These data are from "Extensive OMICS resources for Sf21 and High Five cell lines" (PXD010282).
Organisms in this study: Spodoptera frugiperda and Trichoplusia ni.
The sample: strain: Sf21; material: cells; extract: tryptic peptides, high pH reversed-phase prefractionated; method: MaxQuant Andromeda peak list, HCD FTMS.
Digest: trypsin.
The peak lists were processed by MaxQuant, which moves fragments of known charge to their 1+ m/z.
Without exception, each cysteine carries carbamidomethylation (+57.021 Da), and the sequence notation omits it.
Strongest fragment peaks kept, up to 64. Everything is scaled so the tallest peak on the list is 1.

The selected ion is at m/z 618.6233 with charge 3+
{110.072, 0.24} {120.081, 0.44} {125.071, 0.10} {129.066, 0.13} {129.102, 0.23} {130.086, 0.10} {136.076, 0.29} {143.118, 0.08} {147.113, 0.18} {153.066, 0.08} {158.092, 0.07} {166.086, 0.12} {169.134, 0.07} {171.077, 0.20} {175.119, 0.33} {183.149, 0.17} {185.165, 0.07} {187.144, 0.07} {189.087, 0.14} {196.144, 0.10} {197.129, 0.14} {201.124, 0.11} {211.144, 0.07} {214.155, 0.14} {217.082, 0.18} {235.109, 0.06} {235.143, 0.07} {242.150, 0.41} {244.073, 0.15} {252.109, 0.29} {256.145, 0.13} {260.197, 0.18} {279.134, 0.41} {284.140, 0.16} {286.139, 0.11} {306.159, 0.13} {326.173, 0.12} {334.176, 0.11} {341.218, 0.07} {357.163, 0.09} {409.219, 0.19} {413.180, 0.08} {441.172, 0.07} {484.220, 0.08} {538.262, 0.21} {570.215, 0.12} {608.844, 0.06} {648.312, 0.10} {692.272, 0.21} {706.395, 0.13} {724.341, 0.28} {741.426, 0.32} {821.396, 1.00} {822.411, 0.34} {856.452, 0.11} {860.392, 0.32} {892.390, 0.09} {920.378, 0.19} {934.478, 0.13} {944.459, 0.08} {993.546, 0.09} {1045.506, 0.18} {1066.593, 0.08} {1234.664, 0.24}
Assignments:
175.119: y1 +R
409.219: y3 +AY
538.262: y4 +E
724.341: y5 +W
821.396: y6 +P
934.478: y7 +I
252.109: b2 +HN
692.272: b6
920.378: b8 +EV
158.092: y1-NH3
892.390: a8
413.180: internal PWE
441.172: internal PNND
484.220: internal PWEA
570.215: internal PNNDE
110.072: H immonium
136.076: Y immonium
Shortlist: {"HNPNNDEVIPWEAYR": "99%"}
Precursor error: -0.6 ppm | Cleavages seen: 8 of 14 | Protein: Reticulocalbin-3 (LOC118263435, A0A2H1WQL7) | Observed mass: 1852.848 Da | Peptide ends: one end was not made by the enzyme | Order taken from the database: H1-N2, P3-D6, E7-V8, A13-Y14